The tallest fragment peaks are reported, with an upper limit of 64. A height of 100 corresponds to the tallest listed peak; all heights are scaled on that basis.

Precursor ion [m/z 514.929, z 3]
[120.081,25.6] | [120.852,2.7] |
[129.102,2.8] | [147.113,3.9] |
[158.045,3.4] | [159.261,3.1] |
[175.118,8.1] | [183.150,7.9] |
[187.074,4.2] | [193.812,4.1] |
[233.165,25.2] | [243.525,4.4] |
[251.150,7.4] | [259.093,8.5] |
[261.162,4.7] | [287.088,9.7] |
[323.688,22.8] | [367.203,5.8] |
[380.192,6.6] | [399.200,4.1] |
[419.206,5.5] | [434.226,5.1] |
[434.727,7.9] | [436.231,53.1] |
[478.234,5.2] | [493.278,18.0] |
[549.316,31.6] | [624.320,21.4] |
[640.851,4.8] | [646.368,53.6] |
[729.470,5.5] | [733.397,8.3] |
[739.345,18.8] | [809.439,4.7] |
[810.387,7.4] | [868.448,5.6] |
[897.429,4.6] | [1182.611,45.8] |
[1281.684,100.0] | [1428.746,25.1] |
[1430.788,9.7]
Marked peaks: 175.118 y1 | 436.231 y4 | 549.316 y5 | 646.368 y6 | 323.688 y6++ | 733.397 y7 | 367.203 y7++ | 251.150 b2 | 380.192 b3 | 493.278 b4 | 624.320 b5 | 739.345 b6 | 810.387 b7 | 419.206 y4-NH3 | 187.074 int(N(+0.98)A) | 120.081 imm F
ID: HIELMN(+0.98)ASPIGGFR (confidence 0.99)
Formula: C68H107N19O20S
Bond coverage: 10 of 13
Precursor neutral mass: 1541.765 Da

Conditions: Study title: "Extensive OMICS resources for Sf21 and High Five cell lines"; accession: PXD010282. Species in the dataset: Spodoptera frugiperda and Trichoplusia ni. Experimental condition: strain: High Five; material: cells; extract: tryptic peptides, high pH reversed-phase prefractionated; method: MaxQuant Andromeda peak list, HCD FTMS. The digesting enzyme was trypsin. These are deconvoluted peaks, so an ion of higher charge, the precursor included, can appear at its 1+ m/z.